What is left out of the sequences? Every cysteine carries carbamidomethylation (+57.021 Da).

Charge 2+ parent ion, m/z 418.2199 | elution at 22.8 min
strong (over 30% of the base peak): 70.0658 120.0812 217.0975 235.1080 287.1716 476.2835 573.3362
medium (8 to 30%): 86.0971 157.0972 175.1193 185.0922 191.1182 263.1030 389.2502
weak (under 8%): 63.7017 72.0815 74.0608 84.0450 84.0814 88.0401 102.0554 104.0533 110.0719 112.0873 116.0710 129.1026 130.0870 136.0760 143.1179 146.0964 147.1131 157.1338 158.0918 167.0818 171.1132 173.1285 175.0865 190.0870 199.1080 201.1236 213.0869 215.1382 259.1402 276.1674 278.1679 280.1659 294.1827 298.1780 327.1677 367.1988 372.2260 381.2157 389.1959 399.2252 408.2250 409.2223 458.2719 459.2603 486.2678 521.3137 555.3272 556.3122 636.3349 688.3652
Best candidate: FDPSLTR (very strong)
Calculated mass: 834.4236 Da | Precursor mass error: +2.0 ppm | Explained intensity: 82% | Bonds covered: 6 of 6 | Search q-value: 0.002
What each peak is: imm P at 70.0658, imm T at 74.0608, imm L/I at 86.0971, imm D at 88.0401, imm R-17 at 112.0873, imm F at 120.0812, internal-PS-28 at 157.0972, y1-17 at 158.0918, internal-PS-18 at 167.0818, internal-SL-28 at 173.1285, y1 at 175.1193, internal-PS at 185.0922, internal-SL at 201.1236, internal-DP at 213.0869, internal-LT at 215.1382, a2 at 235.1080, y2-17 at 259.1402, b2 at 263.1030, y2 at 276.1674, y5-18^2 at 278.1679, internal-PSL-18 at 280.1659, y5^2 at 287.1716, internal-PSL at 298.1780, y3-17 at 372.2260, y3 at 389.2502, internal-PSLT at 399.2252, y4-18 at 458.2719, y4-17 at 459.2603, y4 at 476.2835, y5-18 at 555.3272, y5-17 at 556.3122, y5 at 573.3362, y6 at 688.3652

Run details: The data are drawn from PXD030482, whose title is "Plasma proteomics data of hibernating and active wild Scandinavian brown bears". The sample derives from Ursus arctos arctos. Conditions of this sample: material: blood plasma (EDTA); extract: 50K MWCO filter permeate. Protease for the digest: trypsin. Instrument and fragmentation method: Q Exactive HF, HCD.